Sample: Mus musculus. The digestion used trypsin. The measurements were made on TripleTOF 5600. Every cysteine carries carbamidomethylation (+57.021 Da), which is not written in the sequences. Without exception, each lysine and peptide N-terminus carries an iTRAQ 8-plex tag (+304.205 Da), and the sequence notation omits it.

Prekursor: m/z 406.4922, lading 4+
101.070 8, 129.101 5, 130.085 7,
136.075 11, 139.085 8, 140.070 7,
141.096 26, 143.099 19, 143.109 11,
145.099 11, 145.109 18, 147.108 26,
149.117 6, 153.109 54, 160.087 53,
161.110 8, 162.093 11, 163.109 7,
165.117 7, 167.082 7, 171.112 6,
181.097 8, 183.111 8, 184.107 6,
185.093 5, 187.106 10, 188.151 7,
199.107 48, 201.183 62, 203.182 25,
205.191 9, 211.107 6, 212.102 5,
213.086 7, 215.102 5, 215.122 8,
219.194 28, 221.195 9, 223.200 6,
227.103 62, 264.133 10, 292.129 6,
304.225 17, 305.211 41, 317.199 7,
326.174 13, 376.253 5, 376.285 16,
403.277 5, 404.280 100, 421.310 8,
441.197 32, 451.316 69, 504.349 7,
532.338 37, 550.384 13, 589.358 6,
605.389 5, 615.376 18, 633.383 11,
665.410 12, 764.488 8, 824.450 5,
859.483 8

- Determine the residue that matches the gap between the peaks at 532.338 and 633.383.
  The distance between the peaks is 101.045, which fits the residue mass of threonine (T), 101.048.

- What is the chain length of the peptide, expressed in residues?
  9 amino acid residues.

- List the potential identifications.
  1. VQTPEVDVK | near certain, 99%

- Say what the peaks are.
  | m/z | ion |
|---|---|
| 101.07 | imm(Q) |
| 305.21 | intact tag |
| 376.29 | a1 |
| 404.28 | b1 |
| 441.20 | int(PEVD) |
| 451.32 | y1 |
| 532.34 | b2 |
| 550.38 | y2 |
| 605.39 | a3 |
| 615.38 | b3-H2O |
| 633.38 | b3 |
| 665.41 | y3 |
| 859.48 | b5 |

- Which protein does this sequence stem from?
  AHNAK nucleoprotein (Ahnak, E9Q616), residues 3092 to 3100.